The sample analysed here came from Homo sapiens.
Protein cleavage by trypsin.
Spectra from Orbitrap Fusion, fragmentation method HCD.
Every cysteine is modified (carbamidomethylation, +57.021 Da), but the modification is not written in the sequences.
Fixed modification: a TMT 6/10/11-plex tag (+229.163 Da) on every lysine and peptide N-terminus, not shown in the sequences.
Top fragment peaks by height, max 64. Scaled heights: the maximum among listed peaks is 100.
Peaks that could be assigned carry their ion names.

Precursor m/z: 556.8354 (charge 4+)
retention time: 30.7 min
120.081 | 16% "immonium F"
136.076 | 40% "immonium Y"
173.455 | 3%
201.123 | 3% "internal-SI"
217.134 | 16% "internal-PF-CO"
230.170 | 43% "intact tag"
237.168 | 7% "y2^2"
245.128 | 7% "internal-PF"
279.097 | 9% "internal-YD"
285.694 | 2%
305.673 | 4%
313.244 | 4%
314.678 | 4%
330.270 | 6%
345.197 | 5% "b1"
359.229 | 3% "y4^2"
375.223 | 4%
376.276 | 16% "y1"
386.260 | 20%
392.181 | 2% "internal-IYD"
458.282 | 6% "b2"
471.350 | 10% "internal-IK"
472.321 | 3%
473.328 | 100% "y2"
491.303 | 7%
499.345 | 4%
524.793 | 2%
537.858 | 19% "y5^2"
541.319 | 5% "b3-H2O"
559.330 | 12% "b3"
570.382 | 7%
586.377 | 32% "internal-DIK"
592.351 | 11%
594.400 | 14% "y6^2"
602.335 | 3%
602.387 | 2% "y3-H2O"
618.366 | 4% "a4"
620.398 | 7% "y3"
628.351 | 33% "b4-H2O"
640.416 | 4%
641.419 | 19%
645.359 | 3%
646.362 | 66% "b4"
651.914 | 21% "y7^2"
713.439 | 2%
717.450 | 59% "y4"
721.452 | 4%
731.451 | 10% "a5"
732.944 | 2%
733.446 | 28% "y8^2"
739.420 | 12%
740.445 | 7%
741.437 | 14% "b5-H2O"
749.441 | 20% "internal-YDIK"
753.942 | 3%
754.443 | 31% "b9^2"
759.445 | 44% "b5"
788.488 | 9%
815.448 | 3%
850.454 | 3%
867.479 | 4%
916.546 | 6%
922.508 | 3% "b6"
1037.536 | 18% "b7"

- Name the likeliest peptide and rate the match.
  DLTSIYDIKPFPK [very strong, 99%]

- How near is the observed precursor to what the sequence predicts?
  The calculated m/z is 556.8354, so the error is +0.1 ppm.

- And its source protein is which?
  Sperm-associated microtubule inner protein 4 (SPMIP4, Q8N865), residues 419 to 431.

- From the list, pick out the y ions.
  y1, y2, y3, y4, y5, y6, y7 and y8.

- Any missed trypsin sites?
  It has none.